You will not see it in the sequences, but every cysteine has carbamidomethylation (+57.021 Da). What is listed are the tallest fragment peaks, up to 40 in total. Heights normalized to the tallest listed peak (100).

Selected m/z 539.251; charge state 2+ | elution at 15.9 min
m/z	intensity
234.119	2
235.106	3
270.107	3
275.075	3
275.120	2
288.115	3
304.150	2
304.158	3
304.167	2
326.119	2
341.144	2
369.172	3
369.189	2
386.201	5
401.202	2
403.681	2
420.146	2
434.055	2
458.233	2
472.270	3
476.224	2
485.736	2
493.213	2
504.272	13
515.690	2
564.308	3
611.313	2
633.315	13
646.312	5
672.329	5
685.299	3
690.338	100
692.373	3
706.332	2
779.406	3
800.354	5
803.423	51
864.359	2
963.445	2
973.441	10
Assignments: {"y2 +ER": 304.16, "y4 +TV": 504.27, "y5 +E": 633.32, "y6 +G": 690.34, "y7 +I": 803.42, "y8 +C": 963.45, "b2 +NC": 275.08, "y3-NH3": 386.20, "y6-H2O": 672.33, "int. GET-H2O": 270.11, "int. GET": 288.12, "int. IGET": 401.20}
What it could be:
* NCIGETVER 99%
Modifications: only the fixed ones
Elemental formula: C42H72N14O17S
Share of listed intensity explained: 72%
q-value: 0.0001
Observed mass: 1076.487 Da
Order not fixed by the main ion series: T6-V7, E8-R9

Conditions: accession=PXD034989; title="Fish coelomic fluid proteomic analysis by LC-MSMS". The peptides come from proteins digested with trypsin. For these measurements the instrument was timsTOF Pro.